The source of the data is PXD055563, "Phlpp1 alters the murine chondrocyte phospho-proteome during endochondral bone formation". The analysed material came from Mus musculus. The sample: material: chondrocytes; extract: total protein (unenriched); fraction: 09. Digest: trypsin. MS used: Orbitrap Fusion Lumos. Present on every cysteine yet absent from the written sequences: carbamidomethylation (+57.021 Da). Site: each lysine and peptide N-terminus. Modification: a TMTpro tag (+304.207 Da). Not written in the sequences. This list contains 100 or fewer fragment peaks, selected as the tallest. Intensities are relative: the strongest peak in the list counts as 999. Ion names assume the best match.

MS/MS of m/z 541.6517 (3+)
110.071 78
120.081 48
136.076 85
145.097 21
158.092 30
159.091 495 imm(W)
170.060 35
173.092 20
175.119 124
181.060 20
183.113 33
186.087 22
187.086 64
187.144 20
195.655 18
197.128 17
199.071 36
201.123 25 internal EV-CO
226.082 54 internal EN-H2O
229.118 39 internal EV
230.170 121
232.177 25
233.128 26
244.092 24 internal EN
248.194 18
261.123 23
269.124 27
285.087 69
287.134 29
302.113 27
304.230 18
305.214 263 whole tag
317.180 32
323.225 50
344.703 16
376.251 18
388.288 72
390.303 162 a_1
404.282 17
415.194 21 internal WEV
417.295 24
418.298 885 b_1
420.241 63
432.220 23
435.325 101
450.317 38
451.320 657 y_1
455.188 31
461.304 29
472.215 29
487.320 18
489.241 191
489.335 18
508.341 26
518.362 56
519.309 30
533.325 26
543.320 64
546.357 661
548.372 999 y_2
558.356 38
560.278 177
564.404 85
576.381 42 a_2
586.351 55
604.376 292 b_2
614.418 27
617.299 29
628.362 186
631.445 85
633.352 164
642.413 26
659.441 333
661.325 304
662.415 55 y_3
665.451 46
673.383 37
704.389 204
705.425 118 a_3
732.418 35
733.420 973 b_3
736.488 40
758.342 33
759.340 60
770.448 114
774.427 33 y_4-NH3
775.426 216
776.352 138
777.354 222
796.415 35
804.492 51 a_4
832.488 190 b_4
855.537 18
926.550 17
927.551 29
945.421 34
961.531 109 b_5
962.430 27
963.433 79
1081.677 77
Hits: {"LWEVENPK": "99%"}
PTMs: only the fixed ones
Molecular formula: C63[13C]14H121N13[15N]4O20
Calculated monoisotopic mass: 1621.9325 Da
Intensity explained: 49%
Bond coverage: 7 of 7
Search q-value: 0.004
Organism: Mus musculus
Neutral mass: 1621.933 Da
Stretches of unproven order: none
Probably mixed in: LQIWDTAGQER (3+, m/z 540.96): y_1 175.119, y_3 432.220, y_4 489.241, b_2 546.357, y_5 560.278, b_3 659.441, y_6 661.325, y_7 776.352, y_8 962.430